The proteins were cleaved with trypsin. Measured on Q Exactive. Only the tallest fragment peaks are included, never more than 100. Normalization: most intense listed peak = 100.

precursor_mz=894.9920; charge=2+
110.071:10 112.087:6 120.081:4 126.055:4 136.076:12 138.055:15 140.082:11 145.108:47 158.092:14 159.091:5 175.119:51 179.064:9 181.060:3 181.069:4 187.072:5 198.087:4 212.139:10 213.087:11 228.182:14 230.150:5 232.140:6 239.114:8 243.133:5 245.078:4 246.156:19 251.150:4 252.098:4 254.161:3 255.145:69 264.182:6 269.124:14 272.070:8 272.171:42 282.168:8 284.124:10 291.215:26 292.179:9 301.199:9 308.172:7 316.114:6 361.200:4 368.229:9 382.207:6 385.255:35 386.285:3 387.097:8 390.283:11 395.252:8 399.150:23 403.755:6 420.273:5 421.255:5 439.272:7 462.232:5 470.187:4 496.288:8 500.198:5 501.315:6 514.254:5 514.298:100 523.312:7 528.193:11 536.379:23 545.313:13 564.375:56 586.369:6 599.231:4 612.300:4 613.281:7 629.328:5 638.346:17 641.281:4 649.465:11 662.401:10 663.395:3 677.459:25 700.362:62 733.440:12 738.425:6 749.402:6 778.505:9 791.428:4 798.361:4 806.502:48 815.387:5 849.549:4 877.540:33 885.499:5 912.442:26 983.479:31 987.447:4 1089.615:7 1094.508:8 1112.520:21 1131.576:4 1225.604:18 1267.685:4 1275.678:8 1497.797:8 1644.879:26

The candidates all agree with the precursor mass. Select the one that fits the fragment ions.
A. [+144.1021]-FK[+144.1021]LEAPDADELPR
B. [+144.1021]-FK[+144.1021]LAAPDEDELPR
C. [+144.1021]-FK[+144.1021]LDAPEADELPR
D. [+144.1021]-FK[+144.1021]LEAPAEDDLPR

The answer is A. Looking at matched b and y ions, we get 22 for A, 14 for B, 17 for C and 16 for D.

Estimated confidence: 99%
Assignments:
175.119  y1
272.171  y2
385.255  y3
514.298  y4
629.328  y5
700.362  y6
815.387  y7
912.442  y8
983.479  y9
1112.520  y10
1225.604  y11
1497.797  y12
749.402  y12(2+)
292.179  b1
564.375  b2
677.459  b3
806.502  b4
877.540  b5
1089.615  b7
545.313  b7(2+)
1275.678  b9
638.346  b9(2+)
158.092  y1-17
254.161  y2-18
255.145  y2-17
368.229  y3-17
496.288  y4-18
612.300  y5-17
798.361  y7-17
1094.508  y10-18
264.182  a1
536.379  a2
649.465  a3
778.505  a4
849.549  a5
187.072  internal-DA
213.087  internal-PD
243.133  internal-LE
245.078  internal-DE
284.124  internal-APD
316.114  internal-ADE
386.285  internal-K[+144.1021]L
399.150  internal-PDAD
528.193  internal-PDADE
586.369  internal-K[+144.1021]LEA
641.281  internal-PDADEL
112.087  R-17 immonium
120.081  F immonium
145.108  cleaved tag